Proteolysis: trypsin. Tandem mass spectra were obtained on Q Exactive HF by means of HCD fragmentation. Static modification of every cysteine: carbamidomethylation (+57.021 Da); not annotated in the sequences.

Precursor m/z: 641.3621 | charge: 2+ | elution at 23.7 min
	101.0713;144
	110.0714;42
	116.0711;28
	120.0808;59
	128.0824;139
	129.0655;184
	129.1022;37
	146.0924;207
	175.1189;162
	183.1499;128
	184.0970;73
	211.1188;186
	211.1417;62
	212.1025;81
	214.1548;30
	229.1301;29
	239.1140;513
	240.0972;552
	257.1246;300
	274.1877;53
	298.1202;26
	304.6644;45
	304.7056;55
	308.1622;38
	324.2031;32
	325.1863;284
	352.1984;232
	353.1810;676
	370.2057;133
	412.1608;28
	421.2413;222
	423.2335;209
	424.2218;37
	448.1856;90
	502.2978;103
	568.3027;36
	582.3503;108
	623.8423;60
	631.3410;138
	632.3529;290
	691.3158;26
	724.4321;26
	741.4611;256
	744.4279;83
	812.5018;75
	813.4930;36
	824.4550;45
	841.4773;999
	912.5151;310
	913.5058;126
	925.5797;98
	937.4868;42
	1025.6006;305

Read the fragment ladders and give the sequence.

Precursor (2+) at m/z 641.3621: neutral mass 1280.710 Da.

y ladder as read from the C-terminus, with water plus a proton (19.018) as the base:
y1 175.1189: +156.1011 = R
y2 274.1877: +99.0688 = V
y(n) 502.2978: +228.1101 = possibly D + L/I, or E + V, or M + P (order not shown)
y(n) 631.3410: +129.0432 = E
y(n) 744.4279: +113.0869 = L/I
y(n) 841.4773: +97.0494 = P
y(n) 912.5151: +71.0378 = A
y(n) 1025.6006: +113.0855 = L/I
Gap from the last y ion to MH+: 256.12 = a mass that would fit Q + Q

In the b series, reading runs from the N-terminus and begins at a proton (1.007):
b2 257.1246: +256.1173 = a mass that would fit Q + Q
b3 370.2057: +113.0811 = L/I

Combined: [256.1173]LAPLE[228.1101]VR. These steps give only the mass of each gap. L stands for leucine or isoleucine, which have the same mass.

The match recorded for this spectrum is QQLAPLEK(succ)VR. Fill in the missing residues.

QQ accounts for the 256.1173 gap (calc. 256.117).
K(succ) accounts for the 228.1101 gap (calc. 228.111).
Total: 1280.709 Da calculated, 1280.710 Da from the precursor.

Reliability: 99%
Peak identities:
101.0713 a_1
175.1189 y_1
229.1301 a_2
239.1140 b_2-H2O
240.0972 b_2-NH3
257.1246 b_2
274.1877 y_2
352.1984 b_3-H2O
353.1810 b_3-NH3
370.2057 b_3
421.2413 y_6²⁺
423.2335 b_4-H2O
424.2218 b_4-NH3
502.2978 y_3
631.3410 y_4
632.3529 parent-H2O²⁺
744.4279 y_5
824.4550 y_6-NH3
841.4773 y_6
912.5151 y_7
1025.6006 y_8